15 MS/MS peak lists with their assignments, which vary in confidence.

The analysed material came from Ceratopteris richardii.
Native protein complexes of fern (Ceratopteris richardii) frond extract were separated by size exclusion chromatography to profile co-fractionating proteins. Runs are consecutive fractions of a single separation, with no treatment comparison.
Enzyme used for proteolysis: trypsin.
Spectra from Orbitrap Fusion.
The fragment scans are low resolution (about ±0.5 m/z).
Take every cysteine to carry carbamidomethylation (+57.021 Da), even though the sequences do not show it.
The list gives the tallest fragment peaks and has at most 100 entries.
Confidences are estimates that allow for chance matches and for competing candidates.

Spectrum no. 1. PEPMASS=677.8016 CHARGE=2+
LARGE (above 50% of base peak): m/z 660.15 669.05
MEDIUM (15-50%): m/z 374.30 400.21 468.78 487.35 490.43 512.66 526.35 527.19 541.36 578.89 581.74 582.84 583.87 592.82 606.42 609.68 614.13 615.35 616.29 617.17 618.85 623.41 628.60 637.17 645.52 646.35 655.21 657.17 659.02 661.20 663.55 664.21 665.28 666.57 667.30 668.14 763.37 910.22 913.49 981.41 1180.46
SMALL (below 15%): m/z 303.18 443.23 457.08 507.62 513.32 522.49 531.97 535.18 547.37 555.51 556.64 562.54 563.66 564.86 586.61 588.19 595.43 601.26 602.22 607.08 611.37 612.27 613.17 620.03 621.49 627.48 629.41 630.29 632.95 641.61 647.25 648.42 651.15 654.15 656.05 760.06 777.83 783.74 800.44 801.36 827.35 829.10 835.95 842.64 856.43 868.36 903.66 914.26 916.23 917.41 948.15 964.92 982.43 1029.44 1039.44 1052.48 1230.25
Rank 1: GEEEM[+15.9949]FELAQR (confidence 90%)
Explained intensity: 17%
Bonds covered: 6 of 10
Organism: Ceratopteris richardii
Measured neutral mass: 1353.589 Da
What each peak is:
y2 303.18
y3 374.30
y4 487.35
parent-H2O²⁺ 669.05
y6 763.37
b7 868.36
b8 981.41
b8+i 982.43
y8 1039.44
b9 1052.48
b10 1180.46

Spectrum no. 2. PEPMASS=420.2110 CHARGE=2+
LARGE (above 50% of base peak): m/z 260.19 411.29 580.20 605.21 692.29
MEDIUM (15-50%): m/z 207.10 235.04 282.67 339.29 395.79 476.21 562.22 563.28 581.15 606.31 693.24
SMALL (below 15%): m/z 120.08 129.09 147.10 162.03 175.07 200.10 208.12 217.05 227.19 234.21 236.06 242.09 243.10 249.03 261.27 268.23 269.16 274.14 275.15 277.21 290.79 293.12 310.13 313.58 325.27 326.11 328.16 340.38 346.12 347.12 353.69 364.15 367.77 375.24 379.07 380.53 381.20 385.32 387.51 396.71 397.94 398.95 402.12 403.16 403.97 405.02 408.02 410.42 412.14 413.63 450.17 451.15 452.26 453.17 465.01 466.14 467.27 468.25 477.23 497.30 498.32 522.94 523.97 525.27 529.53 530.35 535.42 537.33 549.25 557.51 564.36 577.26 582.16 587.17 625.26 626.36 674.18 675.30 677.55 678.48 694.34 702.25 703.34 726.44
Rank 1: FSETDLK (confidence 95%)
Explained intensity: 59%
Bonds covered: 6 of 6
Organism: Ceratopteris richardii
Measured neutral mass: 838.407 Da
What each peak is:
y1-H2O 129.09
y1 147.10
a2 207.10
b2-H2O 217.05
b2 235.04
y2-H2O 242.09
y2 260.19
b3-H2O 346.12
b3 364.15
y3 375.24
parent-H2O²⁺ 411.29
y4 476.21
y4+i 477.23
b5-H2O 562.22
b5 580.20
b5+i 581.15
y5 605.21
y5+i 606.31
y6 692.29

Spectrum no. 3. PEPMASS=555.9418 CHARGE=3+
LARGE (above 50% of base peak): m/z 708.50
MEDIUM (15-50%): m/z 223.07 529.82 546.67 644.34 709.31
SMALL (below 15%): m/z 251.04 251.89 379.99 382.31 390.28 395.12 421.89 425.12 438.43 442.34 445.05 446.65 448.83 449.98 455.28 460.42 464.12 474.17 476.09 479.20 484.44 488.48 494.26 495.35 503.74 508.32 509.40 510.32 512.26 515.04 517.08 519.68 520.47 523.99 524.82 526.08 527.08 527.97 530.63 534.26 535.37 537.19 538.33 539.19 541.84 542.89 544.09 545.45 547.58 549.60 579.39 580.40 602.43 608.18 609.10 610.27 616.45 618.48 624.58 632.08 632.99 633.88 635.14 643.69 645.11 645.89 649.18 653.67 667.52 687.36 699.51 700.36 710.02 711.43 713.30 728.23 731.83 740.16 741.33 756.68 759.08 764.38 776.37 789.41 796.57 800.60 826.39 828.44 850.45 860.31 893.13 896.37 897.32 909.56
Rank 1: SYEEVGLVGVHYEGK (confidence 90%)
Explained intensity: 30%
Bonds covered: 4 of 14
Organism: Ceratopteris richardii
Measured neutral mass: 1664.804 Da
What each peak is:
a2 223.07
b2 251.04
y4-NH3 479.20
y10²⁺ 529.82
y11²⁺ 579.39
b5 608.18
b5+i 609.10
y13²⁺ 708.50
y7 789.41

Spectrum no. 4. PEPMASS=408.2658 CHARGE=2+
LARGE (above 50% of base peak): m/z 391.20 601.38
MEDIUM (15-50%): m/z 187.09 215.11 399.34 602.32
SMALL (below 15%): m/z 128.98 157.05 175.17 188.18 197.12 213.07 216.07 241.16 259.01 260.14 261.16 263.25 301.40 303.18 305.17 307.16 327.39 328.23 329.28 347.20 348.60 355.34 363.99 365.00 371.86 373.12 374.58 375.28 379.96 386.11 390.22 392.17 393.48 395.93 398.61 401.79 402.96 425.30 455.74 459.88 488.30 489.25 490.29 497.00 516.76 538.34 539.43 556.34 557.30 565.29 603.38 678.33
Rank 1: TLLLDLK (confidence 60%); none of these (confidence 40%)
Measured neutral mass: 814.517 Da
What each peak is:
a2 187.09
b2 215.11
y2 260.14
b3 328.23
y3 375.28
parent-H2O²⁺ 399.34
y4 488.30
y4+i 489.25
b5 556.34
b5+i 557.30
y5 601.38
y5+i 602.32

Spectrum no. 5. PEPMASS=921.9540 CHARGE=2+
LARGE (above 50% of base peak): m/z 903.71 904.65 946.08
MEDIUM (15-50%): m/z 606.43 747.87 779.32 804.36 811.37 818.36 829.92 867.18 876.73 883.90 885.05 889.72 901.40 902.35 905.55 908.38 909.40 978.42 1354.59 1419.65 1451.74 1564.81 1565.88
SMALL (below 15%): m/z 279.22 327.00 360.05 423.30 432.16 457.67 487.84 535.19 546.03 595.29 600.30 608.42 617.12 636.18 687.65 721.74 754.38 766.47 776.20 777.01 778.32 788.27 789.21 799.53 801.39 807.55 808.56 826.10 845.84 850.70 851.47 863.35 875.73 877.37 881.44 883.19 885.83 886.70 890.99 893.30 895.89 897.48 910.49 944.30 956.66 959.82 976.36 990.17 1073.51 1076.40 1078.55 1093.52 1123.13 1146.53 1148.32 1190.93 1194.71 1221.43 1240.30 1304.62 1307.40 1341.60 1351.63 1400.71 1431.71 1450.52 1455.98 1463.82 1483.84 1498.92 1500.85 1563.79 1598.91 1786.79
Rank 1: none found
Measured neutral mass: 1841.893 Da

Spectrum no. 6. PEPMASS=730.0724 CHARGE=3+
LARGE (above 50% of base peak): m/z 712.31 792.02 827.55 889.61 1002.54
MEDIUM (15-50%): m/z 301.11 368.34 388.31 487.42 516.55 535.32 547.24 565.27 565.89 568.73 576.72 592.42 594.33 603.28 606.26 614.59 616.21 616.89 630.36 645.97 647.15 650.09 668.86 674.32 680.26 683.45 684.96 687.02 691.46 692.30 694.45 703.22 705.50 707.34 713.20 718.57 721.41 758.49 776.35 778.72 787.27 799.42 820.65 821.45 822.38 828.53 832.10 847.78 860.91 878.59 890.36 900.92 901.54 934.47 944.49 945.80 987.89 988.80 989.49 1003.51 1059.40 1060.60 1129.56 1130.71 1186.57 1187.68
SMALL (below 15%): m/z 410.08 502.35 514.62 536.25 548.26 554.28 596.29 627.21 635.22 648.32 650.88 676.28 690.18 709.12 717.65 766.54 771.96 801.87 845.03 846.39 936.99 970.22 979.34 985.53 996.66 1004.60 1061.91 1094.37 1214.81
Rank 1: unassigned
Measured neutral mass: 2187.195 Da

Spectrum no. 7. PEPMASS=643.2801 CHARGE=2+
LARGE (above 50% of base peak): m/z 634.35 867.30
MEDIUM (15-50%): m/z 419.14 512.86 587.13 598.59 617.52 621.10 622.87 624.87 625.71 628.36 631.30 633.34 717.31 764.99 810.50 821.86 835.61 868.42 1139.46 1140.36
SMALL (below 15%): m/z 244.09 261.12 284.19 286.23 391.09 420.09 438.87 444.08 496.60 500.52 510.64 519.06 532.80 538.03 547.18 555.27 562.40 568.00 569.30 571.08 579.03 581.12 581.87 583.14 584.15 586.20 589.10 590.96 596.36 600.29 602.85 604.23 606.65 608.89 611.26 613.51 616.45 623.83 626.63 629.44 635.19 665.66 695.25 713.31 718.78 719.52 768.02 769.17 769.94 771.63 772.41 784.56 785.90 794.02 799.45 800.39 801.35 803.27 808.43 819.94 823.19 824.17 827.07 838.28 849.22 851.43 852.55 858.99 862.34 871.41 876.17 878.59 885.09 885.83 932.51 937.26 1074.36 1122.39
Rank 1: SAPYGPGSCYVQ (confidence 60%); none of these (confidence 40%)
Measured neutral mass: 1284.546 Da
What each peak is:
a4 or y3-H2O 391.09
b4 419.14
b4+i 420.09
b6-H2O 555.27
y4 569.30
parent-H2O²⁺ 634.35
y6-H2O 695.25
y6 713.31
b8 717.31
y8 867.30
y8+i 868.42
b11 1139.46
b11+i 1140.36

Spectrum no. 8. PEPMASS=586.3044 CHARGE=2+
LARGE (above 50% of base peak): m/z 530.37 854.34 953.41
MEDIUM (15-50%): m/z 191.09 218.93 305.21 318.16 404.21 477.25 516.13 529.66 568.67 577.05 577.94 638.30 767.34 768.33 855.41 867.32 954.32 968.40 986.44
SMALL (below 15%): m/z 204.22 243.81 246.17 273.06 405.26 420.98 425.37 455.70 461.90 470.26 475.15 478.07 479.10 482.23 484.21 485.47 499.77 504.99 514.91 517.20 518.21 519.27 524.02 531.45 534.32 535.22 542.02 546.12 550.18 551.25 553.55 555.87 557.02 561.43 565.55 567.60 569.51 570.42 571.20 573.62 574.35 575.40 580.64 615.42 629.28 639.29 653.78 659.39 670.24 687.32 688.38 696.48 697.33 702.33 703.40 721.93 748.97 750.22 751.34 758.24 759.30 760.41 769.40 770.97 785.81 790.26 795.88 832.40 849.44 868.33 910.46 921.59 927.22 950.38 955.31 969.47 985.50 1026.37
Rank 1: unknown
Measured neutral mass: 1170.594 Da

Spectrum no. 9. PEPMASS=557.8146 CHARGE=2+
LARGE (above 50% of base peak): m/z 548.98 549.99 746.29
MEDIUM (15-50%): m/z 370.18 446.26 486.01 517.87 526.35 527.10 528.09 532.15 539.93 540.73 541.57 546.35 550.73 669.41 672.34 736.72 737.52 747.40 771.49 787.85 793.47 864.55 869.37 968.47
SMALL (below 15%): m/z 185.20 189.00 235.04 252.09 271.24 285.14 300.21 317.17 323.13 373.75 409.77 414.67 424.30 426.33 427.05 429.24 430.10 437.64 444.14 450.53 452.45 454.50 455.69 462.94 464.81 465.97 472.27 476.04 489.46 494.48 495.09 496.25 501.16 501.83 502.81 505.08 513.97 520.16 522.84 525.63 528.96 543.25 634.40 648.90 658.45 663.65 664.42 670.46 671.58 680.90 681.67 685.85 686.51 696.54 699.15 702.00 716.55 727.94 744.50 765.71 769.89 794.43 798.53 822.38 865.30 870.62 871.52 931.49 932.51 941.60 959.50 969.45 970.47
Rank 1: RVIGQDEAVK (confidence 85%); none of these (confidence 15%)
Explained intensity: 23%
Bonds covered: 6 of 9
Measured neutral mass: 1113.615 Da
What each peak is:
y3-NH3 300.21
y3 317.17
y7²⁺ 373.75
b4 426.33
y4-NH3 429.24
y4 446.26
y5-H2O 543.25
parent-H2O²⁺ 548.98
b6 669.41
b6+i 670.46
y7 746.29
y7+i 747.40
b8 869.37
b9 968.47

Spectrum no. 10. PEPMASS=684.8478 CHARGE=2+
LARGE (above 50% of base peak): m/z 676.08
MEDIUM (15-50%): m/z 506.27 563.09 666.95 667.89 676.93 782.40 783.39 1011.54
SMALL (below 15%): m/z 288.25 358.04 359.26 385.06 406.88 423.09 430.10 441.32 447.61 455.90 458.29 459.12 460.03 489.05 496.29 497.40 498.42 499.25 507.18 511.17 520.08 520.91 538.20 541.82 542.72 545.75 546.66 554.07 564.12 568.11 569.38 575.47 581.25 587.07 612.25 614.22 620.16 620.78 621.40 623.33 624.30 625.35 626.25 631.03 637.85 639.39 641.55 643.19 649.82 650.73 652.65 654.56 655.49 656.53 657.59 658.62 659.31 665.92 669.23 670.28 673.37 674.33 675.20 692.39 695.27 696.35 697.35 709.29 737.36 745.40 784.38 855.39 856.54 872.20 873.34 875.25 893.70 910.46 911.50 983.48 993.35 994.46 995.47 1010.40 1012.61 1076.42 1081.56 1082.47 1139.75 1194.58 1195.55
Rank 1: no peptide assigned
Measured neutral mass: 1367.681 Da

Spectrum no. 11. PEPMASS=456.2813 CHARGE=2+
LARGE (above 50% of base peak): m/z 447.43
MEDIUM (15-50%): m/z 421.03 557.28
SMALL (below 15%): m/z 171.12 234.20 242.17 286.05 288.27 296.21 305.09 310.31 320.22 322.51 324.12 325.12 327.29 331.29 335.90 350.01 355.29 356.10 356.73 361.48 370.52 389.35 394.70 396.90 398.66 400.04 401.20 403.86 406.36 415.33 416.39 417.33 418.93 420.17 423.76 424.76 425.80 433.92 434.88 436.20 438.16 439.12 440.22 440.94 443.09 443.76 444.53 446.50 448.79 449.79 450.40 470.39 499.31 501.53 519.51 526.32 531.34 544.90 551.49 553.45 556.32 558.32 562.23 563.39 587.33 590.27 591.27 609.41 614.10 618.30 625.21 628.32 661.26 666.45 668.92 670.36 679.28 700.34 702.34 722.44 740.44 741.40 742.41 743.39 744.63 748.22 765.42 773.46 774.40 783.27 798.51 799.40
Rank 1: LGALPEALK (confidence 65%); none of these (confidence 35%)
Measured neutral mass: 910.548 Da
What each peak is:
b2 171.12
b4 355.29
b4+i 356.10
parent-H2O²⁺ 447.43
y5 557.28
y5+i 558.32
y6 670.36
y7 741.40
y7+i 742.41
y8 798.51
y8+i 799.40

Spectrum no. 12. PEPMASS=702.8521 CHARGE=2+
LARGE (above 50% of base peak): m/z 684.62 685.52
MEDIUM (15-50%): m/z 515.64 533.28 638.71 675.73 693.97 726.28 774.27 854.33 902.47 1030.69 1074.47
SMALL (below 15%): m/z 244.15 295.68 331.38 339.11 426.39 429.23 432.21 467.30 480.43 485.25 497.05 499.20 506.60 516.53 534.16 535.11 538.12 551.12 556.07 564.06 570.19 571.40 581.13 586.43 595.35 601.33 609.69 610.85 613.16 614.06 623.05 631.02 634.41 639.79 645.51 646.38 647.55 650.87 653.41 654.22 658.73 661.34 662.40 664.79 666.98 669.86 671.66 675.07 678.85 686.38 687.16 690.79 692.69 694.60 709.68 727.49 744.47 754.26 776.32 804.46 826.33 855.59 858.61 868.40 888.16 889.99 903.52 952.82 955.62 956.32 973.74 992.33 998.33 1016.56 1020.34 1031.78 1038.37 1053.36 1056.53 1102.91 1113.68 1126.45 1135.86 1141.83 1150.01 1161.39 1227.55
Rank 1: DKSALVTDEDVGR (confidence 45%); none of these (confidence 55%)
Measured neutral mass: 1403.690 Da
What each peak is:
b2 244.15
y3 or b3 331.38
b5 515.64
y12²⁺ 645.51
parent-H2O²⁺ 693.97
b10 or y10 1074.47

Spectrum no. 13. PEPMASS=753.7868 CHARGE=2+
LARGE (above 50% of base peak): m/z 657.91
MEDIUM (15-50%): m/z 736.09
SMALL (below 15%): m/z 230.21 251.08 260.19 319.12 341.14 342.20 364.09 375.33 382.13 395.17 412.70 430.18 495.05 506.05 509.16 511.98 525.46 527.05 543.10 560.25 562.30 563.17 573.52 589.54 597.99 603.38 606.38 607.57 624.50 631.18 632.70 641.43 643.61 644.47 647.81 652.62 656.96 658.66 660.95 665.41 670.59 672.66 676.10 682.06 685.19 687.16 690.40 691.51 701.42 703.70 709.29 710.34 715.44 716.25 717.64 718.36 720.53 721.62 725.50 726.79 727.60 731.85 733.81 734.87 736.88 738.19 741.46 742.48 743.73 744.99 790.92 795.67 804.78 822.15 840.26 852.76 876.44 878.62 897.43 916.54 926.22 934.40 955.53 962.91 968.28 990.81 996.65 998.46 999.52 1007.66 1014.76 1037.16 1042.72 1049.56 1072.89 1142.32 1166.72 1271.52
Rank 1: not identified
Measured neutral mass: 1505.559 Da

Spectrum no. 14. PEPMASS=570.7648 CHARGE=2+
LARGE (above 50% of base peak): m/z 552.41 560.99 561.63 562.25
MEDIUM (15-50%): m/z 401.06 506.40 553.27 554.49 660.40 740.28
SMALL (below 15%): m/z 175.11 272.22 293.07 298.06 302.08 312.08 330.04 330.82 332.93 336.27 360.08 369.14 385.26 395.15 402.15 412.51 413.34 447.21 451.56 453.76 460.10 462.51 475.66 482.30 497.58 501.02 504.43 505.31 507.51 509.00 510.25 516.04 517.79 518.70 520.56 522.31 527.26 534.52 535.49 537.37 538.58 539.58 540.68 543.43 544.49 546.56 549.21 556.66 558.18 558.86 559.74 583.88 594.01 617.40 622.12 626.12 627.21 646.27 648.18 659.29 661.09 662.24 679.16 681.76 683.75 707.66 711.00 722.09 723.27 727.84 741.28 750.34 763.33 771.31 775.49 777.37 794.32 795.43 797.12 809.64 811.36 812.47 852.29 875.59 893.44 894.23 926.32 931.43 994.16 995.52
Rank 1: [+42.0106]-SSLANGSSM[+15.9949]TK (confidence 95%)
Explained intensity: 26%
Bonds covered: 7 of 10
Organism: Ceratopteris richardii
Measured neutral mass: 1139.515 Da
What each peak is:
a3 302.08
b3-H2O 312.08
b3 330.04
y3 395.15
b4 401.06
y4 482.30
y10²⁺ 506.40
parent-H2O²⁺ 561.63
y6 626.12
y6+i 627.21
b7 659.29
y7 740.28
y7+i 741.28
y8 811.36
b10 994.16

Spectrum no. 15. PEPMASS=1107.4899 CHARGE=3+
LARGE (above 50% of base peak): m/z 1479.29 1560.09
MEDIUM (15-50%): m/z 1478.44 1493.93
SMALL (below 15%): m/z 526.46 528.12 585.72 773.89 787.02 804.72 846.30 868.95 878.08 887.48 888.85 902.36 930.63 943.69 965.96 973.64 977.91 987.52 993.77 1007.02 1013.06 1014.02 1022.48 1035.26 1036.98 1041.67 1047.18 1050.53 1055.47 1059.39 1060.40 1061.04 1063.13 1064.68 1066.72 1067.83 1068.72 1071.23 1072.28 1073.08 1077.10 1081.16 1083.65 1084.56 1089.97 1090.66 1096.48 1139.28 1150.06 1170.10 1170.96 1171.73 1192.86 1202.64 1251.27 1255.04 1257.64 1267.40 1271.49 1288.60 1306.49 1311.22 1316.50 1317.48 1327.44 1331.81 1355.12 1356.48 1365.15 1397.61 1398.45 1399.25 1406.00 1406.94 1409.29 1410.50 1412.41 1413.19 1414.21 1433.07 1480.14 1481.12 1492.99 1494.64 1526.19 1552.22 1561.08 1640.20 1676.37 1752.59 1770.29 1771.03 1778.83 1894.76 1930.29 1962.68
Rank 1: no peptide assigned
Measured neutral mass: 3319.448 Da